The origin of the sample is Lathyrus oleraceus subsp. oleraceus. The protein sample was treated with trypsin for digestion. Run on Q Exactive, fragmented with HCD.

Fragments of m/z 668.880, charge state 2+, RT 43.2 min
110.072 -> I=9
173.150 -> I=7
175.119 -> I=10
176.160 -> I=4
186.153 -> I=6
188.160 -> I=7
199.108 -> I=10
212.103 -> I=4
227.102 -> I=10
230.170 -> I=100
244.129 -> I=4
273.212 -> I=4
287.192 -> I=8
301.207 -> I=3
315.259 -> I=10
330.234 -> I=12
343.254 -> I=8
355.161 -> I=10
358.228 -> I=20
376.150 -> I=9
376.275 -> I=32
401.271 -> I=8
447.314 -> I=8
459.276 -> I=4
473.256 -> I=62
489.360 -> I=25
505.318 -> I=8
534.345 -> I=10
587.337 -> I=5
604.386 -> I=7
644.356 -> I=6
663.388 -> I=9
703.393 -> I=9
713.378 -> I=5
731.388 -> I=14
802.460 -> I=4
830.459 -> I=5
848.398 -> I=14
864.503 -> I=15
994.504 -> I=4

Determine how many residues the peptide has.
A total of 8 residues.

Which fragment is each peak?
376.275 [y1 +K[+229.1629]], 489.360 [y2 +I], 604.386 [y3 +D], 864.503 [y5 +PY], 287.192 [b1 +[+229.1629]-G], 358.228 [b2 +A], 473.256 [b3 +D], 848.398 [b6 +PYD], 330.234 [a2], 376.150 [int. DPY], 230.170 [whole tag]

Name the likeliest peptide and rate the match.
[+229.1629]-GADPYDIK[+229.1629]
Confidence: 99%

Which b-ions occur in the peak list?
b1, b2, b3 and b6.

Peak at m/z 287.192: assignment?
m/z 287.192 is labelled b1, which refers to the first residue (G), charge 1+.

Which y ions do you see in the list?
y1, y2, y3 and y5.

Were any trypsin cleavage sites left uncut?
No, none.